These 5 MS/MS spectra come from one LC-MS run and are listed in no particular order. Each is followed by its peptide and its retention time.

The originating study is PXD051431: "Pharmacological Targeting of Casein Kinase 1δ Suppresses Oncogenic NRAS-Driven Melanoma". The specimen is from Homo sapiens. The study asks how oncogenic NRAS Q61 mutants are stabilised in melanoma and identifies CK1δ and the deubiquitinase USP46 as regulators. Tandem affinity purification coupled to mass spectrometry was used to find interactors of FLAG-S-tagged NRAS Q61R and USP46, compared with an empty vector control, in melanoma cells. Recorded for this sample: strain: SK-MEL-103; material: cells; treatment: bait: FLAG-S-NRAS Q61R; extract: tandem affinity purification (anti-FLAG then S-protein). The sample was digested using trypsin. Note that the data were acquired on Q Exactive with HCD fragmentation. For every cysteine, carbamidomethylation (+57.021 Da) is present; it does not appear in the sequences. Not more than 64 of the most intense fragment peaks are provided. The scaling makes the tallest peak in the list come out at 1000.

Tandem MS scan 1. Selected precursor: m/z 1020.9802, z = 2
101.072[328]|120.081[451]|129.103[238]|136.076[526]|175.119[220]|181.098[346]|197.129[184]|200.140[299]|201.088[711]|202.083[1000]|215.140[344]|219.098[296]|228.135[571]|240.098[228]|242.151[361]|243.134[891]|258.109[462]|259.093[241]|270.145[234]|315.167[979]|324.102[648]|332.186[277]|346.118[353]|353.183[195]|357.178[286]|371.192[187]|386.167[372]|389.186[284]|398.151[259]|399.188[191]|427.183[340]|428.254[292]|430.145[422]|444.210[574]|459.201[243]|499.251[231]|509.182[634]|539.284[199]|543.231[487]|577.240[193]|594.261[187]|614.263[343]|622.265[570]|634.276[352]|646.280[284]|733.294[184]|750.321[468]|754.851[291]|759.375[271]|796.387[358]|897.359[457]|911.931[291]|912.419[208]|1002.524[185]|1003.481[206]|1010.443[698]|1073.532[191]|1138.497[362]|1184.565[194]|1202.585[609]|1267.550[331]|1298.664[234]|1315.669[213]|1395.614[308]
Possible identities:
- YCGQLQM[Oxidation]IQEQISNLEA 0.99
Peak labels:
- Imm-Q, 101.072
- Imm-Y, 136.076
- y2-H2O, 201.088
- y2, 219.098
- int ISN, 315.167
- b2, 324.102
- int CGQ, 346.118
- int IQE-H2O, 353.183
- int NLE, 357.178
- int IQE, 371.192
- int QEQ, 386.167
- int LQM[Oxidation], 389.186
- int ISNL, 428.254
- int SNLE, 444.210
- int CGQL, 459.201
- int IQEQ, 499.251
- b4, 509.182
- b5, 622.265
- b6-NH3, 733.294
- b6, 750.321
- b7, 897.359
- b8, 1010.443
- b9, 1138.497
- b10, 1267.550
- b11, 1395.614
Eluted at 77.0 min

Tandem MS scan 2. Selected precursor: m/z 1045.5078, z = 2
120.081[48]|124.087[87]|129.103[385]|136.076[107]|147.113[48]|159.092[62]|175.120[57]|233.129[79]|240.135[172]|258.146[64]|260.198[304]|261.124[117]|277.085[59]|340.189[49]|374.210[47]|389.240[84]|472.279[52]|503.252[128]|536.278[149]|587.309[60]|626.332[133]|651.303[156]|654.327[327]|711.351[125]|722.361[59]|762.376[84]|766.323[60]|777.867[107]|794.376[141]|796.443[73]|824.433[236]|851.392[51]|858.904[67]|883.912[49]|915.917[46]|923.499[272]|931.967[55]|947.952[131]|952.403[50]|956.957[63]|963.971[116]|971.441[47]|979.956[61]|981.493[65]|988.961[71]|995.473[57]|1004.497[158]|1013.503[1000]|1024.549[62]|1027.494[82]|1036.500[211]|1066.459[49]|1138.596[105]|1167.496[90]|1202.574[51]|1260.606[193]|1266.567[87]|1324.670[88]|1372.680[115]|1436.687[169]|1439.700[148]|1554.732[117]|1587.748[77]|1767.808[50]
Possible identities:
- YPIEHGIITNWDDM[Oxidation]EKI 0.99
Peak labels:
- Imm-Y, 136.076
- Imm-W, 159.092
- a2, 233.129
- int EK-H2O, 240.135
- int EK, 258.146
- y2, 260.198
- b2, 261.124
- int M[Oxidation]E, 277.085
- int PIE, 340.189
- b3, 374.210
- y3, 389.240
- y4-CH4SO, 472.279
- b4, 503.252
- y4, 536.278
- y5-CH4SO, 587.309
- y5, 651.303
- b11-NH3(2+), 654.327
- b12-H2O(2+), 711.351
- y13-CH4SO(2+), 762.376
- y6, 766.323
- b13(2+), 777.867
- y13(2+), 794.376
- b14(2+), 851.392
- y14(2+), 858.904
- b15(2+), 915.917
- b8, 923.499
- y16-CH4SO(2+), 931.967
- y7, 952.403
- y16(2+), 963.971
- b16-NH3(2+), 971.441
- b16(2+), 979.956
- precursor-CH4SO(2+), 1013.503
- b9, 1024.549
- precursor-H2O(2+), 1036.500
- y8, 1066.459
- b10, 1138.596
- y9, 1167.496
- b11, 1324.670
- b12, 1439.700
- b13, 1554.732
- y13, 1587.748
Eluted at 58.6 min

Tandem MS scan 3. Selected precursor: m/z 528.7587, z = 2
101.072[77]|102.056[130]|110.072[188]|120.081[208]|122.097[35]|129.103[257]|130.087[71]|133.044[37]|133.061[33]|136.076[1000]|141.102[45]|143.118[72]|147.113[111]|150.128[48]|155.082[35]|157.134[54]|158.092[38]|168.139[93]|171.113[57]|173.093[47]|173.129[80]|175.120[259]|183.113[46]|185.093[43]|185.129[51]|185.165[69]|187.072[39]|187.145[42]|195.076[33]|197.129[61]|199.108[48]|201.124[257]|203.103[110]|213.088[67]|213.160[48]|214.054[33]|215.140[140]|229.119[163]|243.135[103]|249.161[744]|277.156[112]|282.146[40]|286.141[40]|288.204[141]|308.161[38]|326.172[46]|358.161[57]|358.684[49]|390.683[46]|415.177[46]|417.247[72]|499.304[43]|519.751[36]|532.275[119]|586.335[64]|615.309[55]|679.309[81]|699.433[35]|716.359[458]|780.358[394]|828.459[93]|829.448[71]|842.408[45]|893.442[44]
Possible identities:
- YITM[Oxidation]DELR 0.99
Peak labels:
- Imm-E, 102.056
- Imm-Y, 136.076
- y1-NH3, 158.092
- y1, 175.120
- int IT-CO, 187.145
- int IT-H2O, 197.129
- int IT, 215.140
- int EL, 243.135
- a2, 249.161
- b2, 277.156
- y2, 288.204
- int DEL, 358.161
- y6-CH4SO(2+), 358.684
- y6(2+), 390.683
- y3, 417.247
- precursor-H2O(2+), 519.751
- y4, 532.275
- y5-CH4SO, 615.309
- y5, 679.309
- y6-CH4SO, 716.359
- y6, 780.358
- y7-CH4SO, 829.448
- y7, 893.442
Eluted at 36.3 min

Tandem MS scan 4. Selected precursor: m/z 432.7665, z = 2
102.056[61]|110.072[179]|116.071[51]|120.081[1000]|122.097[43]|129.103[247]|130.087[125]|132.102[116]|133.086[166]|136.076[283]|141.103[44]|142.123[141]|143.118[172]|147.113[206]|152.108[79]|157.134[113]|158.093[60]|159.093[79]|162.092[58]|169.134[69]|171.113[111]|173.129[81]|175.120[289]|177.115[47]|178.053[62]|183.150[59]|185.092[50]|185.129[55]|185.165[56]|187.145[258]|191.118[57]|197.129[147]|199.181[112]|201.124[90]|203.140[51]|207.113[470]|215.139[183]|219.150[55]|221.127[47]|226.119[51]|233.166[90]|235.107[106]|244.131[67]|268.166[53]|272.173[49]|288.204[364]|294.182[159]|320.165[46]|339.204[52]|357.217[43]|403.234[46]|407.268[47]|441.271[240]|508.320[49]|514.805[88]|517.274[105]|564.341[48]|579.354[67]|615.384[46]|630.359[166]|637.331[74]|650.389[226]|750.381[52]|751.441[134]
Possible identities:
- LTAATLFK 0.99
Peak labels:
- Imm-F, 120.081
- y1-H2O, 129.103
- y1-NH3, 130.087
- y1, 147.113
- a2, 187.145
- b2-H2O, 197.129
- b2, 215.139
- int TAA-H2O, 226.119
- int TAA, 244.131
- b3-H2O, 268.166
- y2, 294.182
- b4-H2O, 339.204
- b4, 357.217
- y3, 407.268
- y4, 508.320
- y5, 579.354
- y6, 650.389
- y7, 751.441
Eluted at 47.7 min

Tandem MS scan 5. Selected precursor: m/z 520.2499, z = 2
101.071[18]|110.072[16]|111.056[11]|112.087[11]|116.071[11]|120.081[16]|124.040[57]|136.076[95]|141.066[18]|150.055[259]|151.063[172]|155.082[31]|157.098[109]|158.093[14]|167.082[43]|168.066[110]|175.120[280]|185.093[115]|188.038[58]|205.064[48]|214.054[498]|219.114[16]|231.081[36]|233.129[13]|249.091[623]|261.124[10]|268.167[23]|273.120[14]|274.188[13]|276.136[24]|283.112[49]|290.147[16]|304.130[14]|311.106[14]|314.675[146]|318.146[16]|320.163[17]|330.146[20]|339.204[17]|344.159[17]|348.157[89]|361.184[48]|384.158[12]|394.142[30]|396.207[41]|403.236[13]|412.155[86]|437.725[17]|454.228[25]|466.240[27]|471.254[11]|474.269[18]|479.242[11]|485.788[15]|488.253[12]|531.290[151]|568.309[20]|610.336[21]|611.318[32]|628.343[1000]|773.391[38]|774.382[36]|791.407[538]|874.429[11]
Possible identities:
- TM[Oxidation]YPGIADR 0.99
Peak labels:
- Imm-R-NH3, 112.087
- Imm-Y, 136.076
- int PG, 155.082
- y1-NH3, 158.093
- y1, 175.120
- b2-CH4SO, 185.093
- b2-H2O, 231.081
- int YP-CO, 233.129
- b2, 249.091
- int YP, 261.124
- int PGI, 268.167
- y2-NH3, 273.120
- int M[Oxidation]Y-CO, 283.112
- y2, 290.147
- int M[Oxidation]Y, 311.106
- y6(2+), 314.675
- int YPG, 318.146
- int PGIA, 339.204
- y3-NH3, 344.159
- b3-CH4SO, 348.157
- y3, 361.184
- a3, 384.158
- b3-H2O, 394.142
- y7(2+), 396.207
- b3, 412.155
- int PGIAD, 454.228
- y4, 474.269
- precursor-CH4SO(2+), 488.253
- y5, 531.290
- y6-H2O, 610.336
- y6-NH3, 611.318
- y6, 628.343
- y7-H2O, 773.391
- y7-NH3, 774.382
- y7, 791.407
Eluted at 34.4 min